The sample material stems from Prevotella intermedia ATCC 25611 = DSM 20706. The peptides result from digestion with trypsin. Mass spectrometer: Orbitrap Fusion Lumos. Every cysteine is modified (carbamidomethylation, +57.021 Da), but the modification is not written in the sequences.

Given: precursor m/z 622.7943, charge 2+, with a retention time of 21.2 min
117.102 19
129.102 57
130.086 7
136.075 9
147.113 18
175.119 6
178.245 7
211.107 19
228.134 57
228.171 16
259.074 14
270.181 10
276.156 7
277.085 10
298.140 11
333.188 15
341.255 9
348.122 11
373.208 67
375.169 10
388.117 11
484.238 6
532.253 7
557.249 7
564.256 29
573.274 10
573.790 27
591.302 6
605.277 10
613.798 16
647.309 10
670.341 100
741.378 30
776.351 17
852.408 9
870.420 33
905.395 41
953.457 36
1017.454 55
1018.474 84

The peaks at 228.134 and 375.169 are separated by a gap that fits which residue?
It works out to 147.035, which fits methionine (M) with oxidation (residue mass 147.035).

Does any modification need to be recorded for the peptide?
Yes: oxidation on M3.

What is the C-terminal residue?
Lysine [K].

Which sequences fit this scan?
- VQM(ox)EAPAEPEK (confidence 0.99)

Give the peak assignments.
y1-18 129.102, y1-17 130.086, y1 147.113, b2-17 211.107, b2 228.134, internal M(ox)E-18 259.074, y2 276.156, internal M(ox)E 277.085, internal EAP 298.140, internal M(ox)EA 348.122, y3 373.208, b3 375.169, y4-18 484.238, y10-18^2 564.256, y6 670.341, y7 741.378, y8-18 852.408, y8 870.420, y9-64 953.457, y9 1017.454
Probable co-eluting peptide: VKIEEQADGTR (2+), giving y1 175.119, b2 228.171, y3 333.188, b3 341.255, y6 647.309, y7 776.351, y8 905.395, y9 1018.474